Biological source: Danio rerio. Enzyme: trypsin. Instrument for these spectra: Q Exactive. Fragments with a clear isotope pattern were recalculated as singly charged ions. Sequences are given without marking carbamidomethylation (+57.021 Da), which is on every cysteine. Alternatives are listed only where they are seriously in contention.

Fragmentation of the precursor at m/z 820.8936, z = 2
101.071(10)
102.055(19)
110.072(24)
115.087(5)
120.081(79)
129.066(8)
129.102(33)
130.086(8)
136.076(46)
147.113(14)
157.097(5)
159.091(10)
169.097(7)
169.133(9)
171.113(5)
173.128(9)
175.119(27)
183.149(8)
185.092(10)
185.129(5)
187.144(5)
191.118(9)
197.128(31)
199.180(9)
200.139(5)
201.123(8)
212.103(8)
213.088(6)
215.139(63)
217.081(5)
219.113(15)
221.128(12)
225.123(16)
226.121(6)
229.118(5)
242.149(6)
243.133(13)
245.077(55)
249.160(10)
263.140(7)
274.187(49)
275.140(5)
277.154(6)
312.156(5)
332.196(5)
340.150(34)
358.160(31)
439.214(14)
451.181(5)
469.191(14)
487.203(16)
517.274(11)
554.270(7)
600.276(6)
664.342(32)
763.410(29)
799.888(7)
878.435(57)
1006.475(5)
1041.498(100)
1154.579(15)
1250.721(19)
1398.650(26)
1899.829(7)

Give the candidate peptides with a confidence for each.
EIDELYDVFQDVR
Confidence: 0.99

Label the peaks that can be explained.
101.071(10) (immonium Q)
102.055(19) (a1)
110.072(24) (?)
115.087(5) (?)
120.081(79) (immonium F)
129.066(8) (?)
129.102(33) (?)
130.086(8) (?)
136.076(46) (immonium Y)
147.113(14) (?)
157.097(5) (?)
159.091(10) (?)
169.097(7) (?)
169.133(9) (?)
171.113(5) (?)
173.128(9) (?)
175.119(27) (y1)
183.149(8) (?)
185.092(10) (?)
185.129(5) (?)
187.144(5) (?)
191.118(9) (?)
197.128(31) (?)
199.180(9) (?)
200.139(5) (?)
201.123(8) (ID-CO internal)
212.103(8) (?)
213.088(6) (?)
215.139(63) (a2)
217.081(5) (DE-CO internal)
219.113(15) (?)
221.128(12) (?)
225.123(16) (b2-H2O)
226.121(6) (?)
229.118(5) (ID internal)
242.149(6) (?)
243.133(13) (b2)
245.077(55) (DE internal)
249.160(10) (LY-CO internal)
263.140(7) (?)
274.187(49) (y2)
275.140(5) (?)
277.154(6) (LY internal)
312.156(5) (?)
332.196(5) (?)
340.150(34) (b3-H2O)
358.160(31) (b3)
439.214(14) (?)
451.181(5) (?)
469.191(14) (b4-H2O)
487.203(16) (b4)
517.274(11) (y4)
554.270(7) (?)
600.276(6) (?)
664.342(32) (y5)
763.410(29) (y6)
799.888(7) (?)
878.435(57) (y7)
1006.475(5) (?)
1041.498(100) (y8)
1154.579(15) (y9)
1250.721(19) (?)
1398.650(26) (y11)
1899.829(7) (?)

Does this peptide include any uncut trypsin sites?
It has none.

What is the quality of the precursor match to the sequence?
Error -0.2 ppm vs. calculated m/z 820.8938.